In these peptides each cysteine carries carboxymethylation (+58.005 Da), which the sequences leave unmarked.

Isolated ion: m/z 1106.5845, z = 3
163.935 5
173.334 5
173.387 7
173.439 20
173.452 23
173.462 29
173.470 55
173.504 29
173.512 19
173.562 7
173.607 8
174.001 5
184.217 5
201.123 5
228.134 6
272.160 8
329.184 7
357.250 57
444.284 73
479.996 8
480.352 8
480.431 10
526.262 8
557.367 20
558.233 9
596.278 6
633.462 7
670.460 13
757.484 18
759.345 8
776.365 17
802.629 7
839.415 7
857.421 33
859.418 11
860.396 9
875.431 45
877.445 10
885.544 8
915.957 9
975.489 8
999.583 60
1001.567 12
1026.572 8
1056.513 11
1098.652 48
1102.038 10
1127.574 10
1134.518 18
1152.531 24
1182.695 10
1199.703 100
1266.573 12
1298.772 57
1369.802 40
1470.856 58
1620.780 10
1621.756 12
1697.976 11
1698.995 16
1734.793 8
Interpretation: GGLGSGM[Oxidation]SLVGGYGGPSGLGGITAVTVNQSLLSPLK, near certain
PTMs: oxidation on M7
Formula: C144H241N39O48S
Precursor mass error: -0.6 ppm
Share of listed intensity explained: 66%
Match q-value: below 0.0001
Order not shown by the fragments: G1-L3, G4-L9, G11-Y13, P16-L19, P34-K36
Annotated peaks:
| m/z | ion |
|---|---|
| 201.123 | int(SL) |
| 228.134 | b3 |
| 272.160 | int(GIT) |
| 329.184 | int(QSL) |
| 357.250 | y3 |
| 444.284 | y4 |
| 557.367 | y5 |
| 558.233 | b7-H2O |
| 670.460 | y6 |
| 757.484 | y7 |
| 776.365 | b9 |
| 857.421 | b10-H2O |
| 875.431 | b10 |
| 885.544 | y8 |
| 999.583 | y9 |
| 1026.572 | y21^2 |
| 1098.652 | y10 |
| 1134.518 | b13-H2O |
| 1152.531 | b13 |
| 1182.695 | y11-NH3 |
| 1199.703 | y11 |
| 1266.573 | b15 |
| 1298.772 | y12 |
| 1369.802 | y13 |
| 1470.856 | y14 |
| 1620.780 | b19 |
| 1697.976 | y17 |
| 1734.793 | b21 |

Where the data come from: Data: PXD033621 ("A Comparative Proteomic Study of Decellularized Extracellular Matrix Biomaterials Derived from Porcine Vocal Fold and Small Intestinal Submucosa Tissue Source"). The sample was sourced from Sus scrofa. The study compares the proteomes of decellularized extracellular matrix (dECM) biomaterials from two porcine tissue sources. Native vocal fold tissue, vocal fold dECM, and a commercial small intestinal submucosa dECM were each analysed in six runs. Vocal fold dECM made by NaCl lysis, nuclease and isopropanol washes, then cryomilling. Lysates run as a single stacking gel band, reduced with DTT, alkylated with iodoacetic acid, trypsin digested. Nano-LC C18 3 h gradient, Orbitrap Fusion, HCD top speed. The sample: material: vocal fold; treatment: native (not decellularized). Protein digestion was performed with trypsin. MS/MS acquired on Orbitrap Fusion.